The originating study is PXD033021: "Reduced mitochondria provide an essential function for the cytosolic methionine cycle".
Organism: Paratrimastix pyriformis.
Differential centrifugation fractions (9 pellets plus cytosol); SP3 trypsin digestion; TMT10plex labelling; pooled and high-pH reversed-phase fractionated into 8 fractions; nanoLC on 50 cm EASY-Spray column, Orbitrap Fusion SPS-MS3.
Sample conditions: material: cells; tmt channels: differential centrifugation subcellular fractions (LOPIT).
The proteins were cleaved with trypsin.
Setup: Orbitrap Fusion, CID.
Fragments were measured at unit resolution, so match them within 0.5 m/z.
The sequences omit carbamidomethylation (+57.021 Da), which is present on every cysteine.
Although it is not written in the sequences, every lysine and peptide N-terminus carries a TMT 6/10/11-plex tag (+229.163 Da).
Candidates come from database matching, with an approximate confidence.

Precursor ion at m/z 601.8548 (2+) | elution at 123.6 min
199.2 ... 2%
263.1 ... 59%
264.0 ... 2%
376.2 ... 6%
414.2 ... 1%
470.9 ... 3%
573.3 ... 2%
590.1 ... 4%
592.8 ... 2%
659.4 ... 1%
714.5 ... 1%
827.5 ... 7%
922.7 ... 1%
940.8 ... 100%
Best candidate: LAAAGTIIPM[Oxidation] [0.99]
Mods: oxidation on M10
Elemental formula: C51[13C]4H96N11[15N]O15S
Matched intensity: 92%
From protein: 60S ribosomal protein L10a (PAPYR_5675, A0ABQ8UKK6)
Location: 79-88
Peptide ends: one end was not made by the enzyme
Residues whose order the peaks leave open: L1-A2, A3-T6, P9-M10
Annotation: {"263.1": "y(2)", "376.2": "y(3)", "414.2": "b(2)", "714.5": "b(6)", "827.5": "b(7)", "940.8": "b(8)", "922.7": "b(8)-H2O"}